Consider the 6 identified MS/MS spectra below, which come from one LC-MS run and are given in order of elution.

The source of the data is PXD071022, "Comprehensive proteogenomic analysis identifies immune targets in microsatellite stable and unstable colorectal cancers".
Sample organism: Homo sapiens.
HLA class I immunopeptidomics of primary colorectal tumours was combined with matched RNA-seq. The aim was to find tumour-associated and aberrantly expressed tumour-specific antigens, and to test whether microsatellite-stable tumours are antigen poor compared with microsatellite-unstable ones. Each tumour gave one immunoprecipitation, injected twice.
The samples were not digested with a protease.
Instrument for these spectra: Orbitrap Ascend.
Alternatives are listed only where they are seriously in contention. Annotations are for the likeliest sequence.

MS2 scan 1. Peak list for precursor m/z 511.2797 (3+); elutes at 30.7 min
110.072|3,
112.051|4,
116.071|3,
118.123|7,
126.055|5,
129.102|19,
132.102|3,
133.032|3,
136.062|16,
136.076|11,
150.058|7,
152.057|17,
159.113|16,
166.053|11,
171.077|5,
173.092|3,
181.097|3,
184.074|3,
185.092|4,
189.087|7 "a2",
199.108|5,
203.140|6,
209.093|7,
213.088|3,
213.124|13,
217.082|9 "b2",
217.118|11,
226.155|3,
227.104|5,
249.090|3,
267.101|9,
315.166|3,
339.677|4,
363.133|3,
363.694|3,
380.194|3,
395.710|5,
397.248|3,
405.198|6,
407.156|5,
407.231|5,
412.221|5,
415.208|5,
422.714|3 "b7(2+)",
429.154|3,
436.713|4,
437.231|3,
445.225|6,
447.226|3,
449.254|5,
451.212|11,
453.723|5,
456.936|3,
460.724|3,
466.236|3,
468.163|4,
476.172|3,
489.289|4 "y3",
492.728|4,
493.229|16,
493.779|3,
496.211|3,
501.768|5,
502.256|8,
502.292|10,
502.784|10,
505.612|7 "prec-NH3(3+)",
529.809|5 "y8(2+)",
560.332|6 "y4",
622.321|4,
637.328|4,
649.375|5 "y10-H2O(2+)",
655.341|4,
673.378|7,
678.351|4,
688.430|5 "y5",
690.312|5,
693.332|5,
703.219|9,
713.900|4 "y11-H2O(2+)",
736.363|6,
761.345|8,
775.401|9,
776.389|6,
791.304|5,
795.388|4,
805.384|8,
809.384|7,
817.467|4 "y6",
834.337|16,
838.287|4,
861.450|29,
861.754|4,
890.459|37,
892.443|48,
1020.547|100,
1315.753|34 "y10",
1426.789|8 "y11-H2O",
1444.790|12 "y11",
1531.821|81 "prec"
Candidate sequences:
1. SEEKLQEKARKW (90%)
Modified residues: none
Calculated monoisotopic mass: 1530.8154 Da
Further peaks fit a co-eluting peptide: KPEGKDYAL, charge 2, m/z 510.77; its peaks: 132.102 = y1; 203.140 = y2; 226.155 = b2; 412.221 = b4; 655.341 = b6; 795.388 = y7; 892.443 = y8

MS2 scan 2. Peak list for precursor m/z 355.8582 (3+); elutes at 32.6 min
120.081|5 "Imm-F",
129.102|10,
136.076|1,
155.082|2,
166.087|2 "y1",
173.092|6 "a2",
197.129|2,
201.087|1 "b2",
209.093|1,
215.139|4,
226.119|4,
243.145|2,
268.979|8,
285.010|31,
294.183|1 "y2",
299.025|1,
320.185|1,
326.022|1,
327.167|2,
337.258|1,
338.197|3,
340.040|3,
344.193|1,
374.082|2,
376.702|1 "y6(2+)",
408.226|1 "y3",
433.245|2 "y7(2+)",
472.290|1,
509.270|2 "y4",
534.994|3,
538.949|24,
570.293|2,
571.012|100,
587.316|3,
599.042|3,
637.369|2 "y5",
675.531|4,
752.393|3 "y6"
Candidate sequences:
1. AELDKTNKF (90%)
Modified residues: none
Calculated monoisotopic mass: 1064.5502 Da

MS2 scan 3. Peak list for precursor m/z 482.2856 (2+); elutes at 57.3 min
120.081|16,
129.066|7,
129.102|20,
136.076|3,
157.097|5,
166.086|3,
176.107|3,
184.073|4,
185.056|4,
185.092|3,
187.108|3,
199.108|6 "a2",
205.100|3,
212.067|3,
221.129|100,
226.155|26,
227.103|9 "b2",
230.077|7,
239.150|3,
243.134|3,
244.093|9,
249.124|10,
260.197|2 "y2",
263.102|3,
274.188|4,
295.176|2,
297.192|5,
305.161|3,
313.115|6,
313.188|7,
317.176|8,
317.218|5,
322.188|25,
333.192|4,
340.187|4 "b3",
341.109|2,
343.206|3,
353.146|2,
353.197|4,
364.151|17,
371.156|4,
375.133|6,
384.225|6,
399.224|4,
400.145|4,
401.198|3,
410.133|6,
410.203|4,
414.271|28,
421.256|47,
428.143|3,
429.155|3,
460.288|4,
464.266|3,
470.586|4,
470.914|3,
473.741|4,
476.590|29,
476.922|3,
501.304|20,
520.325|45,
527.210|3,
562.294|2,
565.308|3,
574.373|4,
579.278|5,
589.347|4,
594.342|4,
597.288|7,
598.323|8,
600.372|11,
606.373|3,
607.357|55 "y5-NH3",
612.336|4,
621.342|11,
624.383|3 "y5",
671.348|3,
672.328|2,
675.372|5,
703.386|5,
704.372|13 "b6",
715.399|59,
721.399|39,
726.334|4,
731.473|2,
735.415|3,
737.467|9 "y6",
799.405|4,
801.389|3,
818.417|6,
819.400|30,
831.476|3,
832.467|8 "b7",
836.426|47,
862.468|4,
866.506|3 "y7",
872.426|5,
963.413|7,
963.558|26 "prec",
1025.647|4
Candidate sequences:
1. PELVQHKL (90%)
Modified residues: none
Calculated monoisotopic mass: 962.5549 Da

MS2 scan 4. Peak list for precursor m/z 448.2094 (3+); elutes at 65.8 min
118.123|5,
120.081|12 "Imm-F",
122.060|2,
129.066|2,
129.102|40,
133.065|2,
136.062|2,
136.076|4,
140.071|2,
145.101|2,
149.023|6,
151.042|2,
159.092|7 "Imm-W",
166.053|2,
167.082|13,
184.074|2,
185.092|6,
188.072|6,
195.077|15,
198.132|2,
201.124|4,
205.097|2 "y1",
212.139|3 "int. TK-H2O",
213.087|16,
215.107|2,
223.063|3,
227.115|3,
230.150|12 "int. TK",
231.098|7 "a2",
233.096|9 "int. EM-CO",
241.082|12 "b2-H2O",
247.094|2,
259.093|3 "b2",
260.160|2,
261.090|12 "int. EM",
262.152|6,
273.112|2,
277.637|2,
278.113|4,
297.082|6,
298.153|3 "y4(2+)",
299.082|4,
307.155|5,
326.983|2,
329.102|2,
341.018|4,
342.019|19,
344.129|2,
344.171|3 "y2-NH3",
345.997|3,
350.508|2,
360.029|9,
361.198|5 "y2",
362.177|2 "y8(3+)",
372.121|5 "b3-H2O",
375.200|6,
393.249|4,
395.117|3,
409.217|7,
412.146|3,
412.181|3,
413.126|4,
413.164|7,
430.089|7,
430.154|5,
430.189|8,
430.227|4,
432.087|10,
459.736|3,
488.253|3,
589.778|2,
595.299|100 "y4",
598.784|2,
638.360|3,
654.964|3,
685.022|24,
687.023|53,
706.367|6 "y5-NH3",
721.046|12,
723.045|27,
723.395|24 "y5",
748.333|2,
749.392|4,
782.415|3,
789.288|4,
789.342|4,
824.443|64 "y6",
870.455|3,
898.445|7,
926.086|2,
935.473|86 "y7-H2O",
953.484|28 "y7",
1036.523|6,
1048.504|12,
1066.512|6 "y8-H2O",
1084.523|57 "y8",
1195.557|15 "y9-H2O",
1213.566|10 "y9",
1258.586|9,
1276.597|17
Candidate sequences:
1. EEMETKFSRW (99%)
Modified residues: none
Calculated monoisotopic mass: 1341.6023 Da

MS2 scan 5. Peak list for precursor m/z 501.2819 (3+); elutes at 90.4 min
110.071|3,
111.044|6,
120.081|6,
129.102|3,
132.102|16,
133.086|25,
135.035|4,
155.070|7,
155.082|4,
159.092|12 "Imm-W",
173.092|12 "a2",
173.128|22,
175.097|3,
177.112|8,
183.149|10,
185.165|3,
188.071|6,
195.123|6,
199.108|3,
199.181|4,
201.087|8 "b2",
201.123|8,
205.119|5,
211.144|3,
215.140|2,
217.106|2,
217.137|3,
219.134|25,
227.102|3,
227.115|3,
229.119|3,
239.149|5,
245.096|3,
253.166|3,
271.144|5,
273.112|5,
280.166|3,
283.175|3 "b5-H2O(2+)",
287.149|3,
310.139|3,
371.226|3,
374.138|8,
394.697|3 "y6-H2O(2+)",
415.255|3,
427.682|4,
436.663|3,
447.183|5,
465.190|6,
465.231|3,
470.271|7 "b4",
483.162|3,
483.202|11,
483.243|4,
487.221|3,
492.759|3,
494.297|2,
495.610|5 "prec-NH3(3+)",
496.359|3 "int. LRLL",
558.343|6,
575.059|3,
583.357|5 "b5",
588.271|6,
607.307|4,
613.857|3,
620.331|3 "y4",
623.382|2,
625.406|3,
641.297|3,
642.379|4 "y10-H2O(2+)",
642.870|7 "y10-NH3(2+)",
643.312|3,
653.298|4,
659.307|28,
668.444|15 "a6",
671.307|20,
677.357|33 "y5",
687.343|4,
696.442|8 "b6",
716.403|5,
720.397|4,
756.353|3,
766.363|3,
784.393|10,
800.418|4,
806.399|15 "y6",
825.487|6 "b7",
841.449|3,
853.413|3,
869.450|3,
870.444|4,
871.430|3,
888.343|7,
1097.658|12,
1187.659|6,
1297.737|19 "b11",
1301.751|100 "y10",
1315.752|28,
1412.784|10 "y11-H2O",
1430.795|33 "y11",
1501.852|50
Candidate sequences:
1. AELRLLEGMRKW (99%)
Modified residues: none
Calculated monoisotopic mass: 1500.8235 Da

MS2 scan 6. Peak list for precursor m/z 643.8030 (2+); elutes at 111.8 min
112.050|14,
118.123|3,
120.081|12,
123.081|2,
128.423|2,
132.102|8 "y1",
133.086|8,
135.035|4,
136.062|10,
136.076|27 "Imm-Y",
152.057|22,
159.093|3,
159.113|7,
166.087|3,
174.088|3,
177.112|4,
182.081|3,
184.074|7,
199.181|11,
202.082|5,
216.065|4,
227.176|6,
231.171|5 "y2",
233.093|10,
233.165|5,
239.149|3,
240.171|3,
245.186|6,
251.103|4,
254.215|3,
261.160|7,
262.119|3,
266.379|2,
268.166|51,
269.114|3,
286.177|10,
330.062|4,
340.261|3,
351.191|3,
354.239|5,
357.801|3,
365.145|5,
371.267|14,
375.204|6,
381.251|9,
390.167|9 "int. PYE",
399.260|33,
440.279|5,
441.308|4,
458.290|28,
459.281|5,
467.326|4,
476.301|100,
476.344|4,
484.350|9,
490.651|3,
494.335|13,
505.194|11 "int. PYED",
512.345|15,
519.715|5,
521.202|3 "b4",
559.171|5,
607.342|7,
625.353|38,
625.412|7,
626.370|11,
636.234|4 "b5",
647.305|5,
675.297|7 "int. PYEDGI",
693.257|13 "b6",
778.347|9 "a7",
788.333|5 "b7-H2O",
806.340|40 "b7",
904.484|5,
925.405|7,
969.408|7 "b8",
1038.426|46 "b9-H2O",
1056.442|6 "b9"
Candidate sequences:
1. MPYEDGIYSVI (99%)
Modified residues: none
Calculated monoisotopic mass: 1285.5900 Da